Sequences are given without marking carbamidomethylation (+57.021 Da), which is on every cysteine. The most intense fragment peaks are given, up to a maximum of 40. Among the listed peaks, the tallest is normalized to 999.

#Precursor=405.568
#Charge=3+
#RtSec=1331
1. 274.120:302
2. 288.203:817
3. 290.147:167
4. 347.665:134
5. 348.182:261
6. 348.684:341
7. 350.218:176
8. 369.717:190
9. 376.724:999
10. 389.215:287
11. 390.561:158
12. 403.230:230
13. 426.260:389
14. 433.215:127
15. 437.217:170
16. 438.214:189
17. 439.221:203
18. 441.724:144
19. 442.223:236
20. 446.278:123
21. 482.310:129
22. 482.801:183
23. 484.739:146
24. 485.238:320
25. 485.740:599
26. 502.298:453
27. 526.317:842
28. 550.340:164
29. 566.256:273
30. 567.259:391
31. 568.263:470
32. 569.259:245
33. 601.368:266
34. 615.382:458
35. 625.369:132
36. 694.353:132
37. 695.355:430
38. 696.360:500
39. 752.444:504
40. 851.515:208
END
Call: YSLVHLINQK, secure, 99%
PTMs: none; Formula: C56H91N15O15; Theoretical neutral mass: 1213.6819 Da; Bond coverage: 7 of 9; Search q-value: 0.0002; From protein: Uncharacterized protein (MXAN_2098, Q1DAJ7); Taxon: Myxococcus xanthus; Peptide ends: one end was not made by the enzyme; Residues whose order the peaks leave open: N8-K10
Explained peaks:
350.218  LVH internal
376.724  y(6)++
389.215  y(3)
426.260  y(7)++
482.801  y(8)++
502.298  y(4)
526.317  y(9)++
615.382  y(5)
752.444  y(6)
851.515  y(7)

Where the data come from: The sample was sourced from Myxococcus xanthus DK 1622. Recorded for this sample: strain: DK1622 background; material: cells. Enzyme: trypsin. The instrument in this experiment was Orbitrap Exploris 480; ions were fragmented by HCD.